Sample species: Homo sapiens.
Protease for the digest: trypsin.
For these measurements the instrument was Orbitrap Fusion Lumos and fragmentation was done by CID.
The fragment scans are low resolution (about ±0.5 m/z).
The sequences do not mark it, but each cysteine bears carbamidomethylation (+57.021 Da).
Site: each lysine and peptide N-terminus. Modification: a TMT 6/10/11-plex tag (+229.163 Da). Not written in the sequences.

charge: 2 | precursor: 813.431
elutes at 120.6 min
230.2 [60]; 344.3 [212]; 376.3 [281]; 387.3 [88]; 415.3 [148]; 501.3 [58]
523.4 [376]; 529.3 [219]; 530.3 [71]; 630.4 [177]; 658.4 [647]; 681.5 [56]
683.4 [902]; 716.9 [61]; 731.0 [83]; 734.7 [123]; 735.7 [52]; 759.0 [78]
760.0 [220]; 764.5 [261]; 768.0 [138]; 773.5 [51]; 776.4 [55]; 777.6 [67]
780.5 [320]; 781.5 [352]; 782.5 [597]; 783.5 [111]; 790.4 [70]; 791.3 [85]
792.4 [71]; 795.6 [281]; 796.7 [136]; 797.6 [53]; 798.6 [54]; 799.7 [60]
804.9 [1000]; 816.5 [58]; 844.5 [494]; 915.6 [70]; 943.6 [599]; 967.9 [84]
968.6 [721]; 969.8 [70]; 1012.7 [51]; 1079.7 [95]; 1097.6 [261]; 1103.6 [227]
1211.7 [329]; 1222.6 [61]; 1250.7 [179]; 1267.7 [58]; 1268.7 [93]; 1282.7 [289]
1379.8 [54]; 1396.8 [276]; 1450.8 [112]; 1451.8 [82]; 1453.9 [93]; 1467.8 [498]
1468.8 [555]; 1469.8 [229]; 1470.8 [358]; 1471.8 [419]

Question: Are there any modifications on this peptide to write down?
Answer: No.

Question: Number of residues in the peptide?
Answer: It contains 9 residues.

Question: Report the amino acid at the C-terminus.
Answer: K, that is, lysine.

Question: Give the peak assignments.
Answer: 376.3 [y1], 523.4 [y2], 683.4 [y3], 782.5 [y4], 968.6 [y5], 1097.6 [y6], 1211.7 [y7], 1282.7 [y8], 344.3 [b1], 415.3 [b2], 529.3 [b3], 658.4 [b4], 844.5 [b5], 943.6 [b6], 1103.6 [b7], 1250.7 [b8], 764.5 [y4-H2O], 1079.7 [y6-H2O], 387.3 [a2], 501.3 [a3], 630.4 [a4], 816.5 [a5], 915.6 [a6], 1222.6 [a8], 804.9 [precursor-H2O++], 530.3 [b3 iso1], 783.5 [y4 iso1]

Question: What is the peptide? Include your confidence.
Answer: NANEWVCFK
Reliability: 0.99

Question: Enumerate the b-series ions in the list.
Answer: b1, b2, b3, b4, b5, b6, b7 and b8.